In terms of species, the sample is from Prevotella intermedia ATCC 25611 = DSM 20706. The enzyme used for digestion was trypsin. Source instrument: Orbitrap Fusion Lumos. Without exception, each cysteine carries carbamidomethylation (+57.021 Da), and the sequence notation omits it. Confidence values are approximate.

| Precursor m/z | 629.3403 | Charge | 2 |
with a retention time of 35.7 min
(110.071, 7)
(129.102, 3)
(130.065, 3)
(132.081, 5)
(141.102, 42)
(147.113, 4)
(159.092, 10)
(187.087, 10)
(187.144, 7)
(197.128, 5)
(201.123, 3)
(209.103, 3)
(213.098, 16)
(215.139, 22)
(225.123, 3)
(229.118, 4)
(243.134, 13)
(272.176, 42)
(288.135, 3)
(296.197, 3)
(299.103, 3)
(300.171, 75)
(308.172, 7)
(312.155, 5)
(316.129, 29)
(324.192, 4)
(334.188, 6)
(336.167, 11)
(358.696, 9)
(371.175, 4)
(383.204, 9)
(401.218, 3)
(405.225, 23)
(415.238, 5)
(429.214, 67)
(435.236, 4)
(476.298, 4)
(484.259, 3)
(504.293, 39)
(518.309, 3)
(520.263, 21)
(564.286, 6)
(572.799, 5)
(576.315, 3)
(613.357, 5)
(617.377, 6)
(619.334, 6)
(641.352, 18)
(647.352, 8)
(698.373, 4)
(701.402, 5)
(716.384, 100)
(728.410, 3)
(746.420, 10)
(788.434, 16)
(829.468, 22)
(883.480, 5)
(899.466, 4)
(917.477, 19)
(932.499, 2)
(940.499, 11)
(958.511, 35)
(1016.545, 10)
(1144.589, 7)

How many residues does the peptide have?
Number of residues: 11.

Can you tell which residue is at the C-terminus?
It is glycine (G).

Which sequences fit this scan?
IWEIPVHAVHG 99%

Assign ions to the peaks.
imm. H	110.071
imm. W	159.092
int. PV	197.128
int. HA	209.103
y2	213.098
int. EI-CO	215.139
int. EI-H2O	225.123
int. EI	243.134
a2	272.176
int. WE-CO	288.135
b2	300.171
int. VHA	308.172
int. WE	316.129
int. PVH	334.188
y7 2+	358.696
y4	383.204
a3	401.218
int. PVHA	405.225
y8 2+	415.238
b3	429.214
int. PVHAV	504.293
y5	520.263
y10 2+	572.799
y6	619.334
int. PVHAVH	641.352
y7	716.384
y8	829.468
y9-H2O	940.499
y9	958.511
y10	1144.589